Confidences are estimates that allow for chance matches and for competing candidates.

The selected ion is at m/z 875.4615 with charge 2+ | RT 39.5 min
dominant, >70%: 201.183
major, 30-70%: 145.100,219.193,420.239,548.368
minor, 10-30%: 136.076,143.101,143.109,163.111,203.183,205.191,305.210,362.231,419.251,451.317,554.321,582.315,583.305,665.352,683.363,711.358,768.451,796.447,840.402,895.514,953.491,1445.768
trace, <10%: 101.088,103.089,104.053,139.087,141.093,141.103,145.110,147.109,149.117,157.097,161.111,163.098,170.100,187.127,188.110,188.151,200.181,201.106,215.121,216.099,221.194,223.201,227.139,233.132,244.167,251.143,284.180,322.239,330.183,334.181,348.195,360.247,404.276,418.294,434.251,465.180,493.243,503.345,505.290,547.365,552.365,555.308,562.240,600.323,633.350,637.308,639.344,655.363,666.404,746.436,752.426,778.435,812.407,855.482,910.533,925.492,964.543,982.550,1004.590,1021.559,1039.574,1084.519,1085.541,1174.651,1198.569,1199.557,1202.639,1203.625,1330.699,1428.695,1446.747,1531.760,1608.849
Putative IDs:
#1 (itraq8)-DYQELMNTK(itraq8) [0.99]
Mods: an iTRAQ 8-plex tag on the N-terminus and an iTRAQ 8-plex tag on K9
Molecular formula: C62[13C]14H124N18[15N]2O24S
Matched intensity: 28%
Bonds covered: 8 of 8
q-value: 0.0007
Source protein: Keratin, type II cytoskeletal 1 (KRT1, P04264)
Protein's organism: Homo sapiens
Neutral mass: 1748.908 Da
Residues the ladder does not order: none
Fragment matches: 451.317 (y1), 552.365 (y2), 666.404 (y3), 910.533 (y5), 1039.574 (y6), 1330.699 (y8), 420.239 (b1), 583.305 (b2), 711.358 (b3), 840.402 (b4), 953.491 (b5), 1084.519 (b6), 1198.569 (b7), 1021.559 (y6-H2O), 555.308 (a2), 683.363 (a3), 812.407 (a4), 925.492 (a5), 104.053 (imm(M)), 136.076 (imm(Y)), 305.210 (intact tag)
Probably mixed in: (itraq8)-GGYTLVSGYPK(itraq8) (2+, m/z 875.50): 548.368 (y2), 582.315 (b3), 768.451 (y4), 796.447 (b5), 855.482 (y5), 895.514 (b6), 982.550 (b7), 1202.639 (b9)

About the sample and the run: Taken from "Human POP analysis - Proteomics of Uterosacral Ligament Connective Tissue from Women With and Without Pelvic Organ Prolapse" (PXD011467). Taxonomy: Homo sapiens. Sample conditions: material: uterosacral ligament connective tissue. Protein digestion was performed with trypsin. Instrument used: Q Exactive.